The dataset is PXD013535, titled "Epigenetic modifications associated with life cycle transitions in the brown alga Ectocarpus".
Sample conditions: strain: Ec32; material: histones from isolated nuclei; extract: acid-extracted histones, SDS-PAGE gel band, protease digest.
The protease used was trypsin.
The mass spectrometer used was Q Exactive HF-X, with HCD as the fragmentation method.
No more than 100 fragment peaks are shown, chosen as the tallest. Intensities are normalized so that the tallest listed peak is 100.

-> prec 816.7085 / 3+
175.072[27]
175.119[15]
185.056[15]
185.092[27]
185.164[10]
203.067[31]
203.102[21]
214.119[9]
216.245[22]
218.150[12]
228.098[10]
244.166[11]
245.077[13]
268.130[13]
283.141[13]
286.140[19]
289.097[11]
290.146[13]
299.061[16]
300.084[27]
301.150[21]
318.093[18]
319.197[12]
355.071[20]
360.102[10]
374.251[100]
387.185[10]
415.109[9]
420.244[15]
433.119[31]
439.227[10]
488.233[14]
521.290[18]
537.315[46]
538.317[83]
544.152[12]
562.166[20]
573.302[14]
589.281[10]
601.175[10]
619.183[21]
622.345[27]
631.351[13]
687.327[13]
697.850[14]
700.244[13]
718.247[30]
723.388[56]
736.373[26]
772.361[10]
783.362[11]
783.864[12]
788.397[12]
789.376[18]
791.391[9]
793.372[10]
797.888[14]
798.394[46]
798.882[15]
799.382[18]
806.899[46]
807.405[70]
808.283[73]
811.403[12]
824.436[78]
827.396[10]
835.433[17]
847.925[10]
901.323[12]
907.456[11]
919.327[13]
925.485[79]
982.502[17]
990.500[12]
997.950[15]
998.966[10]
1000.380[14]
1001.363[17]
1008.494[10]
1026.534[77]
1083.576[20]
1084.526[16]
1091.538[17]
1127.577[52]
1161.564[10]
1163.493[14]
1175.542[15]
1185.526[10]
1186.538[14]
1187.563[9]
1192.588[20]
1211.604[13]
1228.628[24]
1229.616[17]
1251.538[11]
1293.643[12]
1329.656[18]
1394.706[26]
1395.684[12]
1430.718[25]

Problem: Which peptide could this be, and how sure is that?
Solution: DSDDEGVNSVTTTTTTTTTTTTAK
Probability correct: 99%
Runners-up: none

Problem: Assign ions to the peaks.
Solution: 218.150 -> y2 | 319.197 -> y3 | 420.244 -> y4 | 521.290 -> y5 | 622.345 -> y6 | 723.388 -> y7 | 824.436 -> y8 | 925.485 -> y9 | 1026.534 -> y10 | 1127.577 -> y11 | 1228.628 -> y12 | 1329.656 -> y13 | 1430.718 -> y14 | 1008.494 -> y20 2+ | 203.067 -> b2 | 318.093 -> b3 | 433.119 -> b4 | 562.166 -> b5 | 619.183 -> b6 | 718.247 -> b7 | 919.327 -> b9 | 807.405 -> y8-NH3 | 1211.604 -> y12-NH3 | 185.056 -> b2-H2O | 300.084 -> b3-H2O | 415.109 -> b4-H2O | 544.152 -> b5-H2O | 601.175 -> b6-H2O | 700.244 -> b7-H2O | 901.323 -> b9-H2O | 1000.380 -> b10-H2O | 1001.363 -> b10-NH3 | 175.072 -> a2 | 185.092 -> internal TT-H2O | 203.102 -> internal TT | 214.119 -> internal VN | 245.077 -> internal DE | 268.130 -> internal EGV-H2O | 283.141 -> internal VNS-H2O | 286.140 -> internal EGV | 301.150 -> internal VNS | 360.102 -> internal DDE

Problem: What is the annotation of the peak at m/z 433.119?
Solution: Peak m/z 433.119 -> b4: the first 4 residues (DSDD), charge 1+.

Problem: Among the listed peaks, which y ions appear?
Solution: y2, y3, y4, y5, y6, y7, y8, y9, y10, y11, y12, y13, y14 and y20.